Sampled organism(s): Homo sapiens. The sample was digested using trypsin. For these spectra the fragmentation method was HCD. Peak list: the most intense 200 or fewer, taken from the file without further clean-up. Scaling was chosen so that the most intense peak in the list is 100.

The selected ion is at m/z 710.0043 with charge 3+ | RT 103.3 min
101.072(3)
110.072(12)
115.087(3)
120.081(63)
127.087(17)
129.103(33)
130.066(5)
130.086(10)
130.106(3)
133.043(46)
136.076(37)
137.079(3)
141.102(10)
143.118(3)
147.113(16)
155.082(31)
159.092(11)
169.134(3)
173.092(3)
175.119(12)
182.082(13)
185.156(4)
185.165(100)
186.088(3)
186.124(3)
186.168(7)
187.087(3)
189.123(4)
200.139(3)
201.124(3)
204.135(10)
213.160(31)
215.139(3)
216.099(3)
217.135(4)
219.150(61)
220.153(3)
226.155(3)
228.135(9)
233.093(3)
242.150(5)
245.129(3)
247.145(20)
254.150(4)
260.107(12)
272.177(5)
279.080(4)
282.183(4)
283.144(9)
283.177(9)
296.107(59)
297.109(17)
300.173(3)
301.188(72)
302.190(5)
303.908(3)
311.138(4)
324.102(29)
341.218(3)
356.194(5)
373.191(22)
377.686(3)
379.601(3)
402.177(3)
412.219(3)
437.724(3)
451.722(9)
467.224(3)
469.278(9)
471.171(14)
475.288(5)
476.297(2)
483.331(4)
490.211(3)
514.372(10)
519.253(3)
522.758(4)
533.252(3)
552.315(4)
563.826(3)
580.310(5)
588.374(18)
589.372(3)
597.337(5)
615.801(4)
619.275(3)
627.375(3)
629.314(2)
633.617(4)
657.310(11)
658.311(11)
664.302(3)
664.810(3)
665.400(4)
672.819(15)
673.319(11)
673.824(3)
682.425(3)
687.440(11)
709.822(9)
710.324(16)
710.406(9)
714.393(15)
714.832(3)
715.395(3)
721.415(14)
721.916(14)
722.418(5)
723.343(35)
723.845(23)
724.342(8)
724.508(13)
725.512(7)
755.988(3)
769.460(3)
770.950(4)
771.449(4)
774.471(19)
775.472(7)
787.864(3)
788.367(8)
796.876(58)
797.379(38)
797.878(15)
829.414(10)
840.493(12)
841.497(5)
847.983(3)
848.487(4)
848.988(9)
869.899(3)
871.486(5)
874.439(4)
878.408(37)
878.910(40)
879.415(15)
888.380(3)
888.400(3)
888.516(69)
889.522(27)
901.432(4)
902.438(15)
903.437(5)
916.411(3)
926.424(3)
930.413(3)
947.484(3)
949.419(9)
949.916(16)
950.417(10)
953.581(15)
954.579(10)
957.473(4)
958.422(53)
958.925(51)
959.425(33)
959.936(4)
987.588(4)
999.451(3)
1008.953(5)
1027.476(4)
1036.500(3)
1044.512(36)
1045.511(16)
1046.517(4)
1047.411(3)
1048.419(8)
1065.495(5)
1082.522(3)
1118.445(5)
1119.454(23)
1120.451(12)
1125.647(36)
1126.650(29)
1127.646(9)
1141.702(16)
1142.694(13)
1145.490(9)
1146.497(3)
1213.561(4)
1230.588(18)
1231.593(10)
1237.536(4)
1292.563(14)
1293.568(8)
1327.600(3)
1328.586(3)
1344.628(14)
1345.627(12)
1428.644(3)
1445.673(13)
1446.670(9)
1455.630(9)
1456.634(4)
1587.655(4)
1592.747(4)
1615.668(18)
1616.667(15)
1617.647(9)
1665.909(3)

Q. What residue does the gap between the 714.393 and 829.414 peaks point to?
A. For a gap of 115.021, the match is aspartate (D), with residue mass 115.027.

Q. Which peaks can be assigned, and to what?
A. y1 at 147.113 | y2 at 204.135 | y3 at 301.188 | y6 at 714.393 | y7 at 829.414 | y8 at 957.473 | y9 at 1044.512 | y9++ at 522.758 | y10 at 1230.588 | y10++ at 615.801 | y11 at 1344.628 | y11++ at 672.819 | y12 at 1445.673 | y12++ at 723.343 | y13 at 1592.747 | y13++ at 796.876 | y14++ at 878.408 | y15++ at 958.422 | b2 at 213.160 | b3 at 373.191 | y1-H2O at 129.103 | y1-NH3 at 130.086 | y2-H2O at 186.124 | y3-H2O at 283.177 | y4-H2O at 412.219 | y9-NH3 at 1027.476 | y10-NH3 at 1213.561 | y11-NH3 at 1327.600 | y11-NH3++ at 664.302 | y12-NH3 at 1428.644 | y12-NH3++ at 714.832 | y13-H2O++ at 787.864 | y13-NH3++ at 788.367 | y14-NH3++ at 869.899 | y15-H2O++ at 949.419 | y15-NH3++ at 949.916 | y16-NH3++ at 999.451 | a2 at 185.165 | int(PG-CO) at 127.087 | int(PG) at 155.082 | int(TN) at 216.099 | int(VC[Carbamidomethyl]) at 260.107 | int(YF-CO) at 283.144 | int(C[Carbamidomethyl]Y-CO) at 296.107 | int(YF) at 311.138 | int(C[Carbamidomethyl]Y) at 324.102 | int(TNW) at 402.177 | int(C[Carbamidomethyl]YF) at 471.171 | imm Q at 101.072 | imm F at 120.081 | imm C(cam) at 133.043 | imm Y at 136.076 | imm W at 159.092 | y1-H2O iso1 at 130.106 | imm Y iso1 at 137.079 | a2 iso1 at 186.168 | int(C[Carbamidomethyl]Y-CO) iso1 at 297.109 | y3 iso1 at 302.190 | y11-NH3++ iso1 at 664.810 | y11++ iso1 at 673.319 | y11++ iso2 at 673.824 | y6 iso1 at 715.395 | y12++ iso1 at 723.845 | y12++ iso2 at 724.342 | y13++ iso1 at 797.379 | y13++ iso2 at 797.878 | y14++ iso1 at 878.910 | y14++ iso2 at 879.415 | y15-NH3++ iso1 at 950.417 | y15++ iso1 at 958.925 | y15++ iso2 at 959.425 | y9 iso1 at 1045.511 | y9 iso2 at 1046.517 | y10 iso1 at 1231.593 | y11 iso1 at 1345.627 | y12 iso1 at 1446.670

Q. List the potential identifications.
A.
#1 LVC[Carbamidomethyl]YFTNWSQDRQEPGK (0.99)